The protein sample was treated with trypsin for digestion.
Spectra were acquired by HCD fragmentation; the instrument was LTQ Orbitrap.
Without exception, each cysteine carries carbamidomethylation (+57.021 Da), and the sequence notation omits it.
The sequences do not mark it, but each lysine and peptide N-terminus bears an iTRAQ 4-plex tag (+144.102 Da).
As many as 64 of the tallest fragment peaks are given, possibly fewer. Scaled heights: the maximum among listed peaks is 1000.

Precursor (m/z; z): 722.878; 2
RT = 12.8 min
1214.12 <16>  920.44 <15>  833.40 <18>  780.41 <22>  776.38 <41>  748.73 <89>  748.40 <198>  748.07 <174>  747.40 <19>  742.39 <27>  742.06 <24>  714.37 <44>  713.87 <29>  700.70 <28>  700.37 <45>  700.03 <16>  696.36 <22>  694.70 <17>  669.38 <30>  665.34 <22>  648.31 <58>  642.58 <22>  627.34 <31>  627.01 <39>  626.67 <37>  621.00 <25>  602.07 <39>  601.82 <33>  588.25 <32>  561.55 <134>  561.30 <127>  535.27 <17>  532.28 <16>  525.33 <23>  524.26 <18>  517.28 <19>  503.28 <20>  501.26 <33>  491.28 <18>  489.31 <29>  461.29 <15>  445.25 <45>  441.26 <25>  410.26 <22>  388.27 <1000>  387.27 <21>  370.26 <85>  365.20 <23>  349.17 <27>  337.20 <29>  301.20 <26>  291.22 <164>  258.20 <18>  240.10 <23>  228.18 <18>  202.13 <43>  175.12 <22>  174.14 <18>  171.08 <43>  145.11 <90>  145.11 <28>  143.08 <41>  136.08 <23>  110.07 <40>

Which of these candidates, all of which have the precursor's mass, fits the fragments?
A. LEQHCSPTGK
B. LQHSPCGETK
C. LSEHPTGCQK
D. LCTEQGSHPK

D, peptide LCTEQGSHPK. The counts of b and y ions that match are 2 for A, 2 for B, 2 for C and 9 for D.

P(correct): 0.99
Explained peaks: 388.27 y2+, 291.22 y1+, 370.26 y2-H2O+, 648.31 b4+, 714.37 parent-NH3++, 776.38 b5+, 110.07 imm H, 501.26 b3-H2O+, 669.38 y5+, 713.87 parent-H2O++, 525.33 y3+, 780.41 y6-NH3+, 258.20 b1+, 491.28 a3+, 833.40 b6+, 920.44 b7+